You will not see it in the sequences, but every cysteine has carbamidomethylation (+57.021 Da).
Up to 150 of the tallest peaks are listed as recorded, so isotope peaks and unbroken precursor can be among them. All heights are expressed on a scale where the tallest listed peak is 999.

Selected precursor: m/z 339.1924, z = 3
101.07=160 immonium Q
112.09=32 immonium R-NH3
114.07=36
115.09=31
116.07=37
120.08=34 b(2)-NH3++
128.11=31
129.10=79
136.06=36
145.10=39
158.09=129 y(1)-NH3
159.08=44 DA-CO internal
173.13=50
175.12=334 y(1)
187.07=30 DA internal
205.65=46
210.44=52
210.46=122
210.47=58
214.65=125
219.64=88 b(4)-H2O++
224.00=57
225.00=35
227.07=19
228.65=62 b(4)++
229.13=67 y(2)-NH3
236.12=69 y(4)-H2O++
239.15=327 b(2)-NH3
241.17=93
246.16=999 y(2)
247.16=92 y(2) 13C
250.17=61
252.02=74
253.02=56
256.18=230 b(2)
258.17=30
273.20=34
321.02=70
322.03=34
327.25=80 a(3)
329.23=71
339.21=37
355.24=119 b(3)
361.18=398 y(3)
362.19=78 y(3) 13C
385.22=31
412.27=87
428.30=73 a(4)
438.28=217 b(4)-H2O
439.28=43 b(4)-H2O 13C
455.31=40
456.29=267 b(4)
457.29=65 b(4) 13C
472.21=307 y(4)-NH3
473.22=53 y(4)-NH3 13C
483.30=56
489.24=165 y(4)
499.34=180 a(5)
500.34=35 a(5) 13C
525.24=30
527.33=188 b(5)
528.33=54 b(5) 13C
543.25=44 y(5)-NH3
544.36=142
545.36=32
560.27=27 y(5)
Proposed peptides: {"VRVTAQDAR": "high, 99%"}
Calculated monoisotopic mass: 1014.5570 Da; Precursor error: -1.6 ppm; Bonds covered: 7 of 8; Residues the ladder does not order: V1-R2

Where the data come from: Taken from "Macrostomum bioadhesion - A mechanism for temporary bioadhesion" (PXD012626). Sample from Macrostomum lignano. Sample details: strain: DV1; material: adhesive footprints. Cleaved with chymotrypsin. Acquisition details: instrument Q Exactive, fragmentation HCD.